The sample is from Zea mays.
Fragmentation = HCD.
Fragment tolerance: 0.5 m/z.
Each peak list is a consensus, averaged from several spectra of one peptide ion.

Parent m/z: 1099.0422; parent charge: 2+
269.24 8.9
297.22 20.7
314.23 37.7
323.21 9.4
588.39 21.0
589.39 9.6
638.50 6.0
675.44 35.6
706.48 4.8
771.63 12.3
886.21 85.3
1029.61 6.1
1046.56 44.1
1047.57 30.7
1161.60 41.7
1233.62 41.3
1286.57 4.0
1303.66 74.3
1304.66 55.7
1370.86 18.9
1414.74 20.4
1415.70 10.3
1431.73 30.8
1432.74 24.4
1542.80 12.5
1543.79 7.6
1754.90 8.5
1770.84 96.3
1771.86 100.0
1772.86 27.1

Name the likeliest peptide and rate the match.
LSLLPNQQAADEELSSYYR (prob. 0.99)

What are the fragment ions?
588.39 y4
675.44 y5
1046.56 y8
1161.60 y9
1303.66 y11
1431.73 y12
1770.84 y15
886.21 y15++
314.23 b3
638.50 b6
1029.61 y8-NH3
1286.57 y11-NH3
1414.74 y12-NH3
1542.80 y13-NH3
771.63 y13-H2O++
297.22 b3-NH3
589.39 y4 iso1
1047.57 y8 iso1
1304.66 y11 iso1
1415.70 y12-NH3 iso1
1432.74 y12 iso1
1543.79 y13-NH3 iso1
1771.86 y15 iso1

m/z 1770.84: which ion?
m/z 1770.84 is y15: the last 15 residues (PNQQAADEELSSYYR), charge 1+.

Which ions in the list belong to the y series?
y4, y5, y8, y9, y11, y12 and y15.

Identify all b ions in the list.
b3 and b6.